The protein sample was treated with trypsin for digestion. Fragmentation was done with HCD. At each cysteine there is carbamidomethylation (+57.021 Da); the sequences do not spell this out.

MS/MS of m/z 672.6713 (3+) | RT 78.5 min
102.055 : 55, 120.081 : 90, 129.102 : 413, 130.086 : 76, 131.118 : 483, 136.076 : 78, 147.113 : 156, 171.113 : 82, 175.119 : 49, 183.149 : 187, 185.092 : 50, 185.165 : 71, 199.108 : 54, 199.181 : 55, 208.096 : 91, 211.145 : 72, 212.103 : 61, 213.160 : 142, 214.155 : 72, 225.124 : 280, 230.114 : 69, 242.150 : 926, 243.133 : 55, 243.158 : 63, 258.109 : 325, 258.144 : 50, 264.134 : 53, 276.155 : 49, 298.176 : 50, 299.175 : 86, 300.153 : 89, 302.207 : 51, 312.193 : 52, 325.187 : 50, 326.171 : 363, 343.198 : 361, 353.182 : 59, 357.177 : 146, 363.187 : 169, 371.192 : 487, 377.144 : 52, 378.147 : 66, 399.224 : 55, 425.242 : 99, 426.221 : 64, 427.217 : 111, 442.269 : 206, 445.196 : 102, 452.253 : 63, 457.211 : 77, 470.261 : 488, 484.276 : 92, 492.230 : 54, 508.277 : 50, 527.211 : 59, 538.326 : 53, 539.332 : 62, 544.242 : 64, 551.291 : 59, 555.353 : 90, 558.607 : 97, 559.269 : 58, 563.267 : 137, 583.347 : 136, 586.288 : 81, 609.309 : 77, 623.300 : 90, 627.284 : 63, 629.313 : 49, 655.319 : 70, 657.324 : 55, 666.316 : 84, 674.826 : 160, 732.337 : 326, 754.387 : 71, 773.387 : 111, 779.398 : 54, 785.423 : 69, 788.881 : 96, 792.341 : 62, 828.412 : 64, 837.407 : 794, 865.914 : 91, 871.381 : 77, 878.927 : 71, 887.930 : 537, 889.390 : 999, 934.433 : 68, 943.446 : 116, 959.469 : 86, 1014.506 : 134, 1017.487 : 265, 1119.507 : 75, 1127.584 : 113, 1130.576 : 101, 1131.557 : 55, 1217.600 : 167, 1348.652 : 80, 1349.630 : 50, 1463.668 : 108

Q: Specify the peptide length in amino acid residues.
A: Its length is 18 residues.

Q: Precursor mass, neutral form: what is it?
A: Neutral mass = 3 × (m/z − 1.00728) = 2014.992 Da.

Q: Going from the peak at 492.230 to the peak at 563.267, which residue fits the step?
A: The gap is 71.037, which matches alanine (A), residue mass 71.037.

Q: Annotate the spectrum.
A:
ion	m/z
y1+	147.113
y2+	276.155
y3+	363.187
y4+	492.230
y5+	563.267
y7+	792.341
y8+	889.390
y8++	445.196
y9+	1017.487
y10+	1130.576
y11+	1217.600
y11++	609.309
y12+	1348.652
y12++	674.826
y13+	1463.668
y13++	732.337
y14++	788.881
y15++	837.407
y15+++	558.607
y16++	887.930
b2+	242.150
b3+	343.198
y1-H2O+	129.102
y1-NH3+	130.086
y2-H2O+	258.144
y8-H2O+	871.381
y12-NH3++	666.316
y16-H2O++	878.927
y17-NH3++	943.446
b2-NH3+	225.124
b3-H2O+	325.187
b3-NH3+	326.171
a2+	214.155
internal TP-CO	171.113
internal PI-CO	183.149
internal TP	199.108
internal PI	211.145
internal PN	212.103
internal QT	230.114
internal TPI	312.193
internal TPID	427.217
internal PIDM	457.211
internal PNDAE	527.211
internal PIDMS	544.242
internal PIDMSL	657.324
Imm-E	102.055

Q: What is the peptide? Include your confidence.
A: LQTPIDMSLKPNDAESEK - confident